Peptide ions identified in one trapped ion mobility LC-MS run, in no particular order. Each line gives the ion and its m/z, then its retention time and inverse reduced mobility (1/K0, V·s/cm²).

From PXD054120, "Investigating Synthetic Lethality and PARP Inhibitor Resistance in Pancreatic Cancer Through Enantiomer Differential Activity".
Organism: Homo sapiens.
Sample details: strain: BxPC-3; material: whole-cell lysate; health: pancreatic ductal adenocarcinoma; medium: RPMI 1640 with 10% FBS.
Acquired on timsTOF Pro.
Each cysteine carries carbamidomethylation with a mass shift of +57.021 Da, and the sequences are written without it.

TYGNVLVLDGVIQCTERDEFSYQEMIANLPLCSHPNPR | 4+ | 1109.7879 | 57.8 min | 1.245
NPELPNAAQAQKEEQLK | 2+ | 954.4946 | 24.3 min | 1.187
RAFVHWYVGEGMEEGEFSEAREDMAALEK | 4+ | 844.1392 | 42.8 min | 1.083
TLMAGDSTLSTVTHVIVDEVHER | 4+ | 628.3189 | 46.6 min | 0.904
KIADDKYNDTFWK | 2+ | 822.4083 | 25.7 min | 1.064
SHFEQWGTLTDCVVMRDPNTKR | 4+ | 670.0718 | 32.7 min | 0.907
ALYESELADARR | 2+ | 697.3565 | 24.1 min | 1.010
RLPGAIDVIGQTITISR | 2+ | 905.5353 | 42.8 min | 1.151
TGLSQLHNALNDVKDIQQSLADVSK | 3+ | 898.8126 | 46.5 min | 1.133
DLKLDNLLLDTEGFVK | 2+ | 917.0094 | 52.9 min | 1.165
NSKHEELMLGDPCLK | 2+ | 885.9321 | 25.5 min | 1.100
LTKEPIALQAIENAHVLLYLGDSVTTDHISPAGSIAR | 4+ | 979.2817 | 53.4 min | 1.198
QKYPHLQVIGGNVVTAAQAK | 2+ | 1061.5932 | 29.3 min | 1.220
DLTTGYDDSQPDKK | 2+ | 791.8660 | 19.2 min | 1.057
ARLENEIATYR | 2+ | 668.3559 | 25.1 min | 0.934
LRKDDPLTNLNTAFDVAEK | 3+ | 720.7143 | 36.9 min | 0.911
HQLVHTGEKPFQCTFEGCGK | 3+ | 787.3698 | 22.5 min | 0.984
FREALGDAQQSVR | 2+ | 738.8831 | 20.8 min | 1.015
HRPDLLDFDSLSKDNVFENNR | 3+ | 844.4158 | 39.8 min | 0.983
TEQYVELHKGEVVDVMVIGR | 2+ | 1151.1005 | 35.7 min | 1.260
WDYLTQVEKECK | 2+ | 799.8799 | 31.5 min | 1.105
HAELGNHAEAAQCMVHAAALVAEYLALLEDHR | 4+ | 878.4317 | 57.1 min | 1.104
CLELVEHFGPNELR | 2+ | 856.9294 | 37.7 min | 1.117
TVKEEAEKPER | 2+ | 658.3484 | 7.5 min | 0.936
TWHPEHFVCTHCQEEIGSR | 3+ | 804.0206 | 23.9 min | 0.959
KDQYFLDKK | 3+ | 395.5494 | 15.0 min | 0.698
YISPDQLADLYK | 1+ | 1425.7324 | 41.6 min | 1.111
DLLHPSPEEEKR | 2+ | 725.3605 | 19.5 min | 0.985
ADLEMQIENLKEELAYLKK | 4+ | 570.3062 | 47.0 min | 0.836
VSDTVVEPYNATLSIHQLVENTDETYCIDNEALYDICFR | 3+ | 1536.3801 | 58.8 min | 1.227
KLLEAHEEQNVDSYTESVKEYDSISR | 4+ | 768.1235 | 31.3 min | 1.003
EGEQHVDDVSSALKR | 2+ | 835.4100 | 20.0 min | 1.070
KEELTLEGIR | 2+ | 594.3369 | 26.7 min | 0.905
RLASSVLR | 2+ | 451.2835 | 15.6 min | 0.821
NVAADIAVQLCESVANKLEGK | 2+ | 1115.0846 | 52.2 min | 1.320
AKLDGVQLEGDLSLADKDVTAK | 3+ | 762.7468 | 35.8 min | 1.024
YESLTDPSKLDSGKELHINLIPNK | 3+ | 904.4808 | 36.9 min | 1.011
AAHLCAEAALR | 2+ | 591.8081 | 19.5 min | 0.910
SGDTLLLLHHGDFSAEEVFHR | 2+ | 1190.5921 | 38.5 min | 1.293
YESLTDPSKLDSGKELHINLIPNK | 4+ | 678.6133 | 36.9 min | 1.006
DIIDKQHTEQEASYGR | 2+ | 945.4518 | 19.5 min | 1.113
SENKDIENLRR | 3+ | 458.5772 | 13.8 min | 0.757
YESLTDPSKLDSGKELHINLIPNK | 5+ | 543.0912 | 36.9 min | 0.903
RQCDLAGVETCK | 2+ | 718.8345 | 16.8 min | 0.970
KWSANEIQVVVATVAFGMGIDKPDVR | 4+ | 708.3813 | 57.0 min | 0.987
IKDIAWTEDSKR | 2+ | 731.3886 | 19.4 min | 1.022
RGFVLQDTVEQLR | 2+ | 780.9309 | 35.3 min | 1.063